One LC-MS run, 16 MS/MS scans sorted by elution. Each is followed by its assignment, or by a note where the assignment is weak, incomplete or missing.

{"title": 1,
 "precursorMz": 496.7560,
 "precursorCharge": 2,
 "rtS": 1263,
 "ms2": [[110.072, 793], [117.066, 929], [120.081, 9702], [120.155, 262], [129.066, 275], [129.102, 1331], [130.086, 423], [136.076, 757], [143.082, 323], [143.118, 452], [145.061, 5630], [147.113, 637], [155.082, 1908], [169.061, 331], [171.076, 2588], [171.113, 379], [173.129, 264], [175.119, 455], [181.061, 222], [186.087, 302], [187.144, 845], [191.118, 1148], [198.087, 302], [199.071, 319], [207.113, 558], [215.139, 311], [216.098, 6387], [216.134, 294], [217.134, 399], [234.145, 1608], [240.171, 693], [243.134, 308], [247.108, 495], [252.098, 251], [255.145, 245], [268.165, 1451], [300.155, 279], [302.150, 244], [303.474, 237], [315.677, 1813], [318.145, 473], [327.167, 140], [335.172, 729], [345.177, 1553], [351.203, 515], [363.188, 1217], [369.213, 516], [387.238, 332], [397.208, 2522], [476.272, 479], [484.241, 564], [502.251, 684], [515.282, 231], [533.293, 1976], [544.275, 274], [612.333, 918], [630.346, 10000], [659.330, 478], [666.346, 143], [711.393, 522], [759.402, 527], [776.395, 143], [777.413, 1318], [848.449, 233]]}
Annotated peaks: 630.35 = y6, 120.08 = imm(F), 216.10 = b3, 145.06 = b2, 397.21 = internal PGIE, 533.29 = y5, 155.08 = internal PG, 315.68 = y6^2, 234.15 = y2, 345.18 = y3-H2O, 268.17 = internal PGI, 129.10 = y1-H2O, 777.41 = y7, 363.19 = y3, 117.07 = a2, 612.33 = y6-H2O, 147.11 = y1, 484.24 = internal PGIES, 759.40 = y7-H2O, 476.27 = y4, 143.12 = internal GI-CO, 130.09 = y1-NH3, 171.11 = internal GI, 215.14 = internal IE-CO, 243.13 = internal IE, 198.09 = b3-H2O, 216.13 = y2-H2O, 300.16 = internal GIE, 129.07 = internal GA, 302.15 = internal FPG, 848.45 = y8, 515.28 = y5-H2O
Top candidate: SGAFPGIESK (99%)
Calculated mass: 991.4975 Da | Error: -0.0 ppm | Matched intensity: 77% | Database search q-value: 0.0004 | Precursor neutral mass: 991.497 Da | Order not fixed by the main ion series: S1-G2

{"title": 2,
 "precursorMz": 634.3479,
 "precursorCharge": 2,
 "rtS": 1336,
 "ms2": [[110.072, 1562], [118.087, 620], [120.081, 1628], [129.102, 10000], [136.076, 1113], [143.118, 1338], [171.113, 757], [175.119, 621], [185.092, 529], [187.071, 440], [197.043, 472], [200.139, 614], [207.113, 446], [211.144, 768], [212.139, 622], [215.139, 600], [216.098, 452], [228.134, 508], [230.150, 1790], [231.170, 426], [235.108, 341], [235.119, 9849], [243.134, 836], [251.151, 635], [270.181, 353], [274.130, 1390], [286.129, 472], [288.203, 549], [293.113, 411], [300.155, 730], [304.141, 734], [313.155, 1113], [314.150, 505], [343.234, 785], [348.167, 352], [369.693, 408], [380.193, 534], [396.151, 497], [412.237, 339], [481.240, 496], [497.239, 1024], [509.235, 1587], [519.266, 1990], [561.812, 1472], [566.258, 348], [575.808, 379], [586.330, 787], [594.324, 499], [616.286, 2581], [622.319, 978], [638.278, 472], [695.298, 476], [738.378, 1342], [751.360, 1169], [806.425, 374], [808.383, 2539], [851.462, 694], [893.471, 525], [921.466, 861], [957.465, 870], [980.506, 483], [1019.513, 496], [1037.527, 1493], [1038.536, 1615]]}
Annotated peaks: 519.27 = b9^2, 230.15 = b2, 1038.54 = b9 13C, 509.24 = internal LEEH, 110.07 = imm(H), 1037.53 = b9, 738.38 = b6, 343.23 = b3, 300.16 = internal LEG, 851.46 = b7, 212.14 = b2-H2O, 118.09 = y1, 380.19 = internal EHL, 396.15 = internal EEH, 1019.51 = b9-H2O, 980.51 = b8, 231.17 = y2, 369.69 = b6^2, 575.81 = b10^2, 270.18 = y3-H2O
Top candidate: TKLEEHLEGIV (99%)
Calculated mass: 1266.6820 Da | Error: -0.6 ppm | Matched intensity: 26% | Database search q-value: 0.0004 | Precursor neutral mass: 1266.681 Da | Order not fixed by the main ion series: T1-K2, E4-H6

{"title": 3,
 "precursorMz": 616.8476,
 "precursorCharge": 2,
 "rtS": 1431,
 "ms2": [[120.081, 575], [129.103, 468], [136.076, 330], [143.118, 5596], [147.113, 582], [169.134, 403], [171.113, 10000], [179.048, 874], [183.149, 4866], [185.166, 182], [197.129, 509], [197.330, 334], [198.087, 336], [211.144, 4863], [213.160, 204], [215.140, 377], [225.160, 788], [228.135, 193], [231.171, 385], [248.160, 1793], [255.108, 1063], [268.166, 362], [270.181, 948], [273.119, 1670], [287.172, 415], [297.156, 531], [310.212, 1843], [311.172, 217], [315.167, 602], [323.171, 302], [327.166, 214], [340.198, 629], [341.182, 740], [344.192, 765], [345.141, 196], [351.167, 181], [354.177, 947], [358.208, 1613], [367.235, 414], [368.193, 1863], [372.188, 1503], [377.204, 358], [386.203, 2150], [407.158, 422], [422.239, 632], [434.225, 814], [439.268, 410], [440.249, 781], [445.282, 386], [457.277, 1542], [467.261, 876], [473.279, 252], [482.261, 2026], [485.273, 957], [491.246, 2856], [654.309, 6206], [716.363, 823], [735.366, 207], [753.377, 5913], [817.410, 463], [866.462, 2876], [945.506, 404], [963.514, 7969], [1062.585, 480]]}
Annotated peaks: 171.11 = b2, 963.51 = y9, 654.31 = y6, 753.38 = y7, 143.12 = a2, 183.15 = internal PL-CO, 211.14 = internal PL, 866.46 = y8, 491.25 = y5, 482.26 = y9^2, 310.21 = internal VPL, 248.16 = y2, 270.18 = b3, 434.23 = y4, 147.11 = y1, 197.13 = internal VP, 1062.59 = y10, 129.10 = y1-H2O, 407.16 = internal YGGE, 367.24 = b4, 945.51 = y9-H2O, 169.13 = internal VP-CO, 377.20 = y3, 136.08 = imm(Y), 473.28 = internal PLVY, 735.37 = y7-H2O, 213.16 = internal LV, 345.14 = internal GGET, 185.17 = internal LV-CO
Top candidate: AVVPLVYGGETK (99%)
Calculated mass: 1231.6812 Da | Error: -0.5 ppm | Matched intensity: 71% | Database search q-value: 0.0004 | Precursor neutral mass: 1231.681 Da | Order not fixed by the main ion series: A1-V2

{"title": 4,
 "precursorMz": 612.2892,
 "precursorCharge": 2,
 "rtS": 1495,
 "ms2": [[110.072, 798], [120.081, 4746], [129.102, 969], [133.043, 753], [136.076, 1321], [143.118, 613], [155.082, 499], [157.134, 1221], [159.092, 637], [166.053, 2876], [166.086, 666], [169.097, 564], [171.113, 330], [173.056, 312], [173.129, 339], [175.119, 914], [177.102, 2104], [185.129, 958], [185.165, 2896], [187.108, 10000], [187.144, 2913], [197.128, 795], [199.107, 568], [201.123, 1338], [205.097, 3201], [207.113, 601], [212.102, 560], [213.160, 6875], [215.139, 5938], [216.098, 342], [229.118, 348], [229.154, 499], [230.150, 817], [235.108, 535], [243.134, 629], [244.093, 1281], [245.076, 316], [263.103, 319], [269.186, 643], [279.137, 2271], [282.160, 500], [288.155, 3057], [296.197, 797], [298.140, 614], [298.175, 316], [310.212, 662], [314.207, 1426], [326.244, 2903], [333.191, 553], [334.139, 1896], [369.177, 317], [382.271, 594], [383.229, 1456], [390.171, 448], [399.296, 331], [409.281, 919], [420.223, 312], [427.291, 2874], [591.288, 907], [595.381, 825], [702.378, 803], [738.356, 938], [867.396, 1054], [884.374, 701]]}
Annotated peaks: 120.08 = imm(F), 244.09 = b3, 867.40 = y7, 129.10 = y1-H2O, 738.36 = y6, 591.29 = y5, 159.09 = imm(W), 333.19 = y2, 216.10 = a3, 420.22 = y3, 173.06 = b2
Top candidate: GDALEFGNSWK (90%)
Calculated mass: 1222.5619 Da | Error: +1.6 ppm | Matched intensity: 13% | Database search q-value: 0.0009 | Precursor neutral mass: 1222.564 Da | Order not fixed by the main ion series: G1-D2, G7-N8, W10-K11

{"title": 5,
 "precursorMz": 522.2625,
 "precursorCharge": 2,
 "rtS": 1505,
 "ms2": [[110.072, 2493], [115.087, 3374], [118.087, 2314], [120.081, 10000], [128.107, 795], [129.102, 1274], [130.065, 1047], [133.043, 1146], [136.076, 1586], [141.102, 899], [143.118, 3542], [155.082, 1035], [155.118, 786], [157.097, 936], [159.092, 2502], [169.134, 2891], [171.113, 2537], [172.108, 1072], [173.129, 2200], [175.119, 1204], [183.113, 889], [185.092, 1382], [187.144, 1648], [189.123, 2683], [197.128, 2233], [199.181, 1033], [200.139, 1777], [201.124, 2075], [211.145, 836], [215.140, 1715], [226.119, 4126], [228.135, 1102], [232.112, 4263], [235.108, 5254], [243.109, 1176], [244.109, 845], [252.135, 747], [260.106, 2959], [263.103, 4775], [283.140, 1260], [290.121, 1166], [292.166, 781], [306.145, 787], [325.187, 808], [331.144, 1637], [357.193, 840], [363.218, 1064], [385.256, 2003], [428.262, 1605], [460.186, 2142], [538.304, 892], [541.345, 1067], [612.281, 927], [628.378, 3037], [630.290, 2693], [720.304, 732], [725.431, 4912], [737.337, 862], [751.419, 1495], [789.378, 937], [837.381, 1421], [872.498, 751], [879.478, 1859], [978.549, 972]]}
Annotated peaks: 232.11 = a2, 260.11 = b2, 630.29 = b6, 189.12 = y2, 171.11 = y2-H2O, 118.09 = y1, 460.19 = b4, 331.14 = b3, 133.04 = a1, 612.28 = b6-H2O
Top candidate: C(+57.02)VAELGPQAV (99%)
Calculated mass: 1042.5117 Da | Error: -1.2 ppm | Matched intensity: 19% | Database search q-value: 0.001 | Precursor neutral mass: 1042.510 Da | Order not fixed by the main ion series: C1-V2, L5-G6, P7-Q8

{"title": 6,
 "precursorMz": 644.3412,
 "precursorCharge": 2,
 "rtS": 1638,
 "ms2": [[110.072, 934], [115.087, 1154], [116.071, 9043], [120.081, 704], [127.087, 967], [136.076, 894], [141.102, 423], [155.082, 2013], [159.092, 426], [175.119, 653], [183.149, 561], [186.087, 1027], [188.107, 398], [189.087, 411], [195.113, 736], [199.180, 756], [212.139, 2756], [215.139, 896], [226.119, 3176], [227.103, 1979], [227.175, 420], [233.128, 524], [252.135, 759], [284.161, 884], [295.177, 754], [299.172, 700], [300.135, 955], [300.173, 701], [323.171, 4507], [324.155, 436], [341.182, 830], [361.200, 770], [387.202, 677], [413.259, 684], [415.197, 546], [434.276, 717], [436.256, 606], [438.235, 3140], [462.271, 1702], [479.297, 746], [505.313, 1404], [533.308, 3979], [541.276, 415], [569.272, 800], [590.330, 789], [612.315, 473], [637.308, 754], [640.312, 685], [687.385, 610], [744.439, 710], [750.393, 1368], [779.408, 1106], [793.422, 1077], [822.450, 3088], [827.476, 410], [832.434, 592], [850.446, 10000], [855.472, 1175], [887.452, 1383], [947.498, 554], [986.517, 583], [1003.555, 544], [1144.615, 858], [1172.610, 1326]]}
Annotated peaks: 850.45 = b9, 116.07 = y1, 323.17 = y3-H2O, 533.31 = internal PPGPLA, 226.12 = y2-H2O, 438.24 = y4, 822.45 = a9, 155.08 = b2, 227.10 = y2-NH3, 462.27 = internal PPGPL, 1172.61 = b12, 779.41 = b8, 127.09 = a2, 300.14 = b3-H2O, 136.08 = imm(Y), 1144.62 = a12, 341.18 = y3, 569.27 = b6, 252.14 = internal PPG, 195.11 = internal PP, 387.20 = a4, 436.26 = internal PGPLA, 832.43 = b9-H2O, 947.50 = b10, 415.20 = b4, 324.16 = y3-NH3, 541.28 = a6
Top candidate: GPYPPGPLAPPQP (99%)
Calculated mass: 1286.6659 Da | Error: +1.5 ppm | Matched intensity: 65% | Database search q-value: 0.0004 | Precursor neutral mass: 1286.668 Da | Order not fixed by the main ion series: G1-P2, Y3-P4, P5-G6, P7-L8, P11-Q12

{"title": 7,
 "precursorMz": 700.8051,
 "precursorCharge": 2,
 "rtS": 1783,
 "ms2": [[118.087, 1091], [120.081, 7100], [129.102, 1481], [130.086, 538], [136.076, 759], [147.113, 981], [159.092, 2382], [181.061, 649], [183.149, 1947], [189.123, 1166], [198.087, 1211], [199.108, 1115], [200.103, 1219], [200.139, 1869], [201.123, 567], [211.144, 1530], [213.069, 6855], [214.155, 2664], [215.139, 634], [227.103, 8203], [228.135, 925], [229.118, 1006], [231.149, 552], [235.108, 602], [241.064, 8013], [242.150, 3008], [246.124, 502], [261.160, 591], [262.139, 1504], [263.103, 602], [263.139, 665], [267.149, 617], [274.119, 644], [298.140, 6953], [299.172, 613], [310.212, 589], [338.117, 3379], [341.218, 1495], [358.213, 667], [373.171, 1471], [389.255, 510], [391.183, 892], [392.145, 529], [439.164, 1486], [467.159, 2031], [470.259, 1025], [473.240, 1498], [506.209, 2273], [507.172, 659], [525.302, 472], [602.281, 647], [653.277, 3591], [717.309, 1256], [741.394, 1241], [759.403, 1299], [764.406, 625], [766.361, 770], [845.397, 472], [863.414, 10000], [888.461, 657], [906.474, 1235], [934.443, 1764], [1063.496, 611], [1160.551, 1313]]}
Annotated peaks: 863.41 = y7, 227.10 = internal PE, 241.06 = b2, 120.08 = imm(F), 298.14 = internal PEA, 213.07 = a2, 653.28 = y5, 338.12 = b3, 506.21 = y4, 467.16 = b4, 183.15 = internal PI-CO, 934.44 = y8, 211.14 = internal PI, 262.14 = y2, 473.24 = internal PIFD, 439.16 = a4, 129.10 = y1-H2O, 373.17 = y3-H2O, 1160.55 = y10, 717.31 = internal PIFDED, 199.11 = internal PE-CO, 147.11 = y1, 391.18 = y3, 766.36 = y6, 358.21 = internal PIF, 507.17 = internal FDED, 602.28 = internal PIFDE, 1063.50 = y9, 235.11 = internal FD-CO, 263.10 = internal FD, 261.16 = internal IF, 130.09 = y1-NH3, 392.15 = internal FDE, 845.40 = y7-H2O
Top candidate: C(+39.99)PPEAPIFDEDK (75%)
Precursor neutral mass: 1399.596 Da

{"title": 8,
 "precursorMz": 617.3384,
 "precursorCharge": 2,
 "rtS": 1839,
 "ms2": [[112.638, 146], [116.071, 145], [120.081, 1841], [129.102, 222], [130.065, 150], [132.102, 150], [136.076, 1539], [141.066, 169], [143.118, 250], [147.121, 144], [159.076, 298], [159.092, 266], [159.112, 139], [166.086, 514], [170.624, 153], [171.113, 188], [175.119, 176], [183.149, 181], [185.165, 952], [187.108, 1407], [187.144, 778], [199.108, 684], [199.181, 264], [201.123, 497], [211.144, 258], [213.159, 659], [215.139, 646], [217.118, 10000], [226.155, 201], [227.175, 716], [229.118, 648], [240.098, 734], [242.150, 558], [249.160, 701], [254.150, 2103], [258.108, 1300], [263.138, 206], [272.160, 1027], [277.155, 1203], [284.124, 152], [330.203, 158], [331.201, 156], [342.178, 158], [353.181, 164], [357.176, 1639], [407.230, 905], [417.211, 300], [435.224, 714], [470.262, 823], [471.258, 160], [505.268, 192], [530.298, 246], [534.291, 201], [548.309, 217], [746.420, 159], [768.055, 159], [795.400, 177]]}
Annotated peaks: 217.12 = y2, 254.15 = b3-H2O, 357.18 = internal VEQ, 136.08 = imm(Y), 258.11 = internal EQ, 277.16 = internal LY, 272.16 = b3, 185.17 = internal IV-CO, 407.23 = a4, 470.26 = internal IVEQ, 187.14 = internal TL-CO, 240.10 = internal EQ-H2O, 435.22 = b4, 249.16 = internal LY-CO, 199.11 = y2-H2O, 213.16 = internal IV, 229.12 = internal VE, 215.14 = internal TL, 242.15 = internal QI, 201.12 = internal VE-CO, 417.21 = b4-H2O, 159.08 = b2, 211.14 = internal IP, 530.30 = b5-H2O, 548.31 = b5, 505.27 = internal YIVE, 183.15 = internal IP-CO, 141.07 = b2-H2O, 330.20 = y3
Top candidate: GTLYIVEQIPT (99%)
Calculated mass: 1232.6653 Da | Error: -2.4 ppm | Matched intensity: 77% | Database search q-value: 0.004 | Precursor neutral mass: 1232.662 Da | Order not fixed by the main ion series: G1-T2, V6-Q8, P10-T11

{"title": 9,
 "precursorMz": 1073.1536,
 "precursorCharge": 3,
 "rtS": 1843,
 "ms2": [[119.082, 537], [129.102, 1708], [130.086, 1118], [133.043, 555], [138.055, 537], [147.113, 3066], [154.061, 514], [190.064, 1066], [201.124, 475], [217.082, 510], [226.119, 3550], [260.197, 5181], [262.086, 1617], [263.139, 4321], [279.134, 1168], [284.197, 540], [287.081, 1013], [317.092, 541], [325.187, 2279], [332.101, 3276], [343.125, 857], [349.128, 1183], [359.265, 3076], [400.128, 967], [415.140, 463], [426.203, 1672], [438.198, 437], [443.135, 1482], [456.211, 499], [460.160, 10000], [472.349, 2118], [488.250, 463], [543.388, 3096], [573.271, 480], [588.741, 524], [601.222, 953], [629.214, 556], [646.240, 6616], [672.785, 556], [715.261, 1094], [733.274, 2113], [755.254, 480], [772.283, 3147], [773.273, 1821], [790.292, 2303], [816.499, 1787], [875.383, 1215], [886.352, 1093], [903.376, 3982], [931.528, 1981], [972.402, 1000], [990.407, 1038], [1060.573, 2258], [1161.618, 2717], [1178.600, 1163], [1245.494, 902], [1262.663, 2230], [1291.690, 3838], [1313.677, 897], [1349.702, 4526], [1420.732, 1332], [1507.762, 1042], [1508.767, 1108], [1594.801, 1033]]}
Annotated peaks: 460.16 = b3, 646.24 = b4, 260.20 = y2, 1349.70 = y12, 903.38 = b7, 332.10 = b2, 772.28 = b6-H2O, 543.39 = y5, 359.27 = y3, 147.11 = y1, 1161.62 = y10, 790.29 = b6, 1060.57 = y9, 1262.66 = y11, 472.35 = y4, 733.27 = b5, 931.53 = y8, 773.27 = b6-NH3, 816.50 = y7, 129.10 = y1-H2O, 262.09 = internal TC(+57.02), 443.14 = b3-NH3, 1420.73 = y13, 875.38 = a7, 130.09 = y1-NH3, 1508.77 = y14 13C, 715.26 = b5-H2O, 886.35 = b7-NH3, 190.06 = a1, 1507.76 = y14, 990.41 = b8, 1594.80 = y15, 972.40 = b8-H2O, 1245.49 = b11-H2O, 629.21 = b4-NH3, 133.04 = imm(C(cam)), 284.20 = internal ALV, 217.08 = internal SE, 201.12 = internal LS
Top candidate: (+57.02)-C(+57.02)NQWSGLSEGSVTC(+57.02)SSASTTEDC(+57.02)IALVLK (75%)
Precursor neutral mass: 3216.439 Da

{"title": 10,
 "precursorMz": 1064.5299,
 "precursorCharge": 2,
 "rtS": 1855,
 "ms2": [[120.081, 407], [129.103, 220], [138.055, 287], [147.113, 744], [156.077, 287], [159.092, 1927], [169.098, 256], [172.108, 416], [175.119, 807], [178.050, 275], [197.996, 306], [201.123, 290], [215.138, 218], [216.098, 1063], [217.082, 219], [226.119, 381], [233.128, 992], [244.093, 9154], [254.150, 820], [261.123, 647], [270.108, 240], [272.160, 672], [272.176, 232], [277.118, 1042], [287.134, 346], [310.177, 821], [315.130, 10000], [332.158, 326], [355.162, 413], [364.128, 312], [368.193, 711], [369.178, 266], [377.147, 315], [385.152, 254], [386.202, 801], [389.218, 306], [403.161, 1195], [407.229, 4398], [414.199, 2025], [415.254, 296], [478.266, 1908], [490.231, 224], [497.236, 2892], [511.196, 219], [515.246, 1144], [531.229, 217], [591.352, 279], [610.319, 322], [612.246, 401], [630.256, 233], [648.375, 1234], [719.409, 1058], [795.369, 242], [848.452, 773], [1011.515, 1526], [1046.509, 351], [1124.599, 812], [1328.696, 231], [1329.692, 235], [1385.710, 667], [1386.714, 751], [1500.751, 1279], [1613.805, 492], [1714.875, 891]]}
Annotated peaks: 315.13 = b3, 244.09 = b2, 407.23 = y3, 497.24 = b5-H2O, 414.20 = b4, 478.27 = y4, 1011.52 = y9, 1500.75 = y14, 648.38 = y6, 515.25 = b5, 216.10 = a2, 719.41 = y7, 233.13 = internal PY-CO, 1714.88 = y16, 310.18 = y2, 254.15 = internal AVT-H2O, 1124.60 = y10, 386.20 = a4, 848.45 = y8, 1386.71 = y13 13C, 147.11 = y1, 272.16 = internal AVT, 1385.71 = y13, 261.12 = internal PY, 120.08 = imm(F), 287.13 = a3, 332.16 = internal APY, 610.32 = b6-H2O, 377.15 = internal DGGF, 389.22 = y3-H2O, 201.12 = internal VT, 591.35 = y5, 169.10 = internal AP, 1329.69 = y12 13C, 1328.70 = y12, 129.10 = y1-H2O, 215.14 = internal TL
Top candidate: (+57.02)-ADAVTLDGGFIYEAGLAPYK (75%)
Precursor neutral mass: 2127.045 Da

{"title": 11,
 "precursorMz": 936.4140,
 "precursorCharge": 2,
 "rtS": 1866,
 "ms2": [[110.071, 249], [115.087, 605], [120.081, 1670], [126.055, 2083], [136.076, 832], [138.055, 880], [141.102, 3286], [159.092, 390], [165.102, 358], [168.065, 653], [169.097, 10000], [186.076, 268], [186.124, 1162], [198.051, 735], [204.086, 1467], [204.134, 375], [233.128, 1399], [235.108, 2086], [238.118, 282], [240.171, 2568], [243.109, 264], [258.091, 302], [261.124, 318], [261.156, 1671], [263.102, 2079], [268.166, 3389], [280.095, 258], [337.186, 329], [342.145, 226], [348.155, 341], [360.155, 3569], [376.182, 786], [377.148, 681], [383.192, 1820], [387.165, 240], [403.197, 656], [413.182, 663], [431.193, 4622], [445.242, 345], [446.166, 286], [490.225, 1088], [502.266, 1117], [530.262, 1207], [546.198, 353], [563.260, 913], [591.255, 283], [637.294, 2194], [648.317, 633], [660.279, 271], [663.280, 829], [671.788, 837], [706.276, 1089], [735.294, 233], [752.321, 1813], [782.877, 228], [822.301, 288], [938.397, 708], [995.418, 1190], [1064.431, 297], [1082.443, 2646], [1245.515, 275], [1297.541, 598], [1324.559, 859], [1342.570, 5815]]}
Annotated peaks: 169.10 = internal PA, 1342.57 = y11, 431.19 = b4, 360.16 = b3, 268.17 = internal PAV, 141.10 = internal PA-CO, 637.29 = y5, 235.11 = a2, 263.10 = b2, 752.32 = y6, 261.16 = y2, 120.08 = imm(F), 233.13 = internal PY-CO, 530.26 = b5, 995.42 = y8, 186.12 = y1-H2O, 502.27 = a5, 490.23 = y4, 1324.56 = y11-H2O, 671.79 = y11^2, 136.08 = imm(Y), 663.28 = y11-NH3^2, 376.18 = y3, 938.40 = y7, 377.15 = internal DFN, 413.18 = b4-H2O, 403.20 = a4, 159.09 = imm(W), 204.13 = y1, 348.16 = internal PYS, 261.12 = internal PY, 446.17 = internal SGWD, 591.26 = internal PYSGW, 1245.52 = y10, 735.29 = y6-NH3, 342.15 = b3-H2O
Top candidate: DFPAVPYSGWDFNDGK(+57.02) (60%); DFPAVPYSGWDFND(+57.02)GK (15%)
Precursor neutral mass: 1870.813 Da

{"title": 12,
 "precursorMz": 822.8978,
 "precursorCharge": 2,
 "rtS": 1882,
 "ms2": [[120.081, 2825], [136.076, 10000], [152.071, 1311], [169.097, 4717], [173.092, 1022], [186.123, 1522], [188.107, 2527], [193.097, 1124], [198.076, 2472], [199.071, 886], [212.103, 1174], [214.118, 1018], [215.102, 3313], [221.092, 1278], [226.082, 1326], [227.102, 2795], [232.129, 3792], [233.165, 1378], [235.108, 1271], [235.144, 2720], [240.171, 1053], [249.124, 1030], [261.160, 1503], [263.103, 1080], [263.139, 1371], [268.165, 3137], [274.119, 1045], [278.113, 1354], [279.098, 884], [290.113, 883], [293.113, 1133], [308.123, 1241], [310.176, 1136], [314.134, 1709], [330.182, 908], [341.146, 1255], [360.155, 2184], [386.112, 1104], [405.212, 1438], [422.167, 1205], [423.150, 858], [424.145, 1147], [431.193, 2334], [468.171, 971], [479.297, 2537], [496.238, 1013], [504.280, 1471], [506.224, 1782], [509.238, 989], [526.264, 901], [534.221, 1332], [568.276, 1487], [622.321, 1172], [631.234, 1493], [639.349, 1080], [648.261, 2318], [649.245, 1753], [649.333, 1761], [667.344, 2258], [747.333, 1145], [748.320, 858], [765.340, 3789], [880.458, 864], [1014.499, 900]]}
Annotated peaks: 136.08 = imm(Y), 232.13 = y2, 765.34 = y7, 215.10 = y2-NH3, 120.08 = imm(F), 235.14 = a2, 648.26 = internal PESGYN, 667.34 = b6, 649.33 = b6-H2O, 314.13 = internal PES, 405.21 = internal GSFL, 263.14 = b2, 534.22 = internal PESGY, 341.15 = internal NPE, 308.12 = internal YGS, 422.17 = internal SGYN, 747.33 = y7-H2O, 639.35 = a6, 214.12 = y2-H2O, 290.11 = internal YGS-H2O, 880.46 = b8, 748.32 = y7-NH3
Top candidate: VYGSFLVNPESGYNV (80%)
Precursor neutral mass: 1643.781 Da

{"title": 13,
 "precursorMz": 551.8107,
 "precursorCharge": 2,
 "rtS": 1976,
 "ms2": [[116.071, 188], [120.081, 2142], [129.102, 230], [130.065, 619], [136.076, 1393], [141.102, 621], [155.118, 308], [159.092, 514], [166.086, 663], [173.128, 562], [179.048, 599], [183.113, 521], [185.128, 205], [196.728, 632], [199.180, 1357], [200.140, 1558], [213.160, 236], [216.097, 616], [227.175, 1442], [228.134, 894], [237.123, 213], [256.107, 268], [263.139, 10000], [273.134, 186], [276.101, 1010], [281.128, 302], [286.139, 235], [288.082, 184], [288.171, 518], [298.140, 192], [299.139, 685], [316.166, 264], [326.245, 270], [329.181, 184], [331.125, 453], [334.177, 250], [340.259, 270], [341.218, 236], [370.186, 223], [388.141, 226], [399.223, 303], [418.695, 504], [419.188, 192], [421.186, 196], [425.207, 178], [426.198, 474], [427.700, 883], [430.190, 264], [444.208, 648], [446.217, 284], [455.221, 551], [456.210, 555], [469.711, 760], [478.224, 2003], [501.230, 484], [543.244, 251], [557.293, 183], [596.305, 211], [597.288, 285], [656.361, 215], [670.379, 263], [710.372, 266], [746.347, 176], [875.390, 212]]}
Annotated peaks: 263.14 = y2, 120.08 = imm(F), 227.18 = b2, 199.18 = a2, 166.09 = y1, 444.21 = internal LNTD, 331.13 = internal NTD, 340.26 = b3, 316.17 = y3-H2O, 430.19 = internal NTDV, 670.38 = b6, 334.18 = y3, 341.22 = internal LLN, 286.14 = internal DVA, 329.18 = internal LNT
Top candidate: ILLNTDVAPF (99%)
Calculated mass: 1101.6070 Da | Error: -0.1 ppm | Matched intensity: 45% | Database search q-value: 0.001 | Precursor neutral mass: 1101.607 Da | Order not fixed by the main ion series: N4-D6

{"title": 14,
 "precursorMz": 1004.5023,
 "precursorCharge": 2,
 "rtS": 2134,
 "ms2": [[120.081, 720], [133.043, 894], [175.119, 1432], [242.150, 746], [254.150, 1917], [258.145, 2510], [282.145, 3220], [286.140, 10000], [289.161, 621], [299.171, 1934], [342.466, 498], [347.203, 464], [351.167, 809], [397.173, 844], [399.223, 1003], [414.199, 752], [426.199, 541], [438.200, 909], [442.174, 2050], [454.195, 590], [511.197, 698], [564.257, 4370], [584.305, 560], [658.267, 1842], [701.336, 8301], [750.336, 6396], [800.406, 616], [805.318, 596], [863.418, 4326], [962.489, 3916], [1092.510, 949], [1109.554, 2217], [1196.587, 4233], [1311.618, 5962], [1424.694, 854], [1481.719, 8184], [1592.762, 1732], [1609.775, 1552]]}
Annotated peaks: 286.14 = b3, 1481.72 = y13, 750.34 = y6, 1311.62 = y11, 564.26 = y5, 863.42 = y7, 1196.59 = y10, 962.49 = y8, 258.15 = a3, 1109.55 = y9, 299.17 = internal IQG, 1592.76 = y14-NH3, 1609.78 = y14, 175.12 = y1, 399.22 = b4, 133.04 = imm(C(cam)), 1424.69 = y12, 414.20 = internal QGID, 242.15 = internal IQ, 120.08 = imm(F), 584.31 = b6, 347.20 = y3
Top candidate: DGIIQGIDSFVIWGC(+57.02)ATR (99%)
Calculated mass: 2006.9884 Da | Error: +0.8 ppm | Matched intensity: 72% | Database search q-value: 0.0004 | Precursor neutral mass: 2006.990 Da | Order not fixed by the main ion series: D1-I3, G14-C15, A16-T17

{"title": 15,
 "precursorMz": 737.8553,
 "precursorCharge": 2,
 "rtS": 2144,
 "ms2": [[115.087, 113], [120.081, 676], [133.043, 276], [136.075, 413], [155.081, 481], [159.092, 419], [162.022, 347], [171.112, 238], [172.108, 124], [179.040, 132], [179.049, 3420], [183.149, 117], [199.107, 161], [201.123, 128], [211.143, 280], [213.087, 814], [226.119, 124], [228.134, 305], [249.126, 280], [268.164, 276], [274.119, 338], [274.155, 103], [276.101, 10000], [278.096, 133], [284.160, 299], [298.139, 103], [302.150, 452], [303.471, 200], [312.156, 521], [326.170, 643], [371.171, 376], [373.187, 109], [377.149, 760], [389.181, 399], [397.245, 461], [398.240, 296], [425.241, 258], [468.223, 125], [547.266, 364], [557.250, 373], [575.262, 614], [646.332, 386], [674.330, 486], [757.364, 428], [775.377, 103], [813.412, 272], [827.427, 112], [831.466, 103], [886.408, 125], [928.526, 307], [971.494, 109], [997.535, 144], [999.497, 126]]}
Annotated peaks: 276.10 = y2, 179.05 = y1, 213.09 = internal PD, 377.15 = y3, 120.08 = imm(F), 326.17 = b3, 575.26 = internal PGFSW, 312.16 = internal PDV, 674.33 = internal PGFSWV, 155.08 = internal PG, 397.25 = a4, 302.15 = internal PGF, 159.09 = imm(W), 389.18 = internal PGFS, 274.12 = internal SW, 211.14 = b2, 133.04 = imm(C(cam)), 813.41 = b8, 425.24 = b4, 171.11 = internal TP-CO, 199.11 = internal TP, 201.12 = internal VT, 999.50 = b9, 183.15 = a2, 971.49 = a9, 373.19 = internal SWV
Top candidate: IPDVPGFSWVTPC(+57.02) (99%)
Calculated mass: 1473.6962 Da | Error: -0.1 ppm | Matched intensity: 78% | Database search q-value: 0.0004 | Precursor neutral mass: 1473.696 Da | Order not fixed by the main ion series: I1-P2, P5-S8

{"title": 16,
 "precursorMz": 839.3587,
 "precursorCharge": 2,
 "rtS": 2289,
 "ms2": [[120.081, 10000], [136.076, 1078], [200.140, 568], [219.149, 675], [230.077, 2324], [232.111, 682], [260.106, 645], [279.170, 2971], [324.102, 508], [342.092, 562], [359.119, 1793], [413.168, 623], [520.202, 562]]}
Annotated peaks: 120.08 = imm(F), 279.17 = y2, 230.08 = b2, 359.12 = b3, 136.08 = imm(Y), 232.11 = internal C(+57.02)V-CO, 260.11 = internal C(+57.02)V, 342.09 = b3-NH3, 520.20 = internal DFQE, 324.10 = internal YC(+57.02)
Top candidate: DNEVDFQEYC(+57.02)VFL (75%)
Precursor neutral mass: 1676.703 Da

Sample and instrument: Species of origin: Homo sapiens. Conditions of this sample: material: sputum. Protein digestion was performed with trypsin. Mass spectrometer used: Q Exactive HF.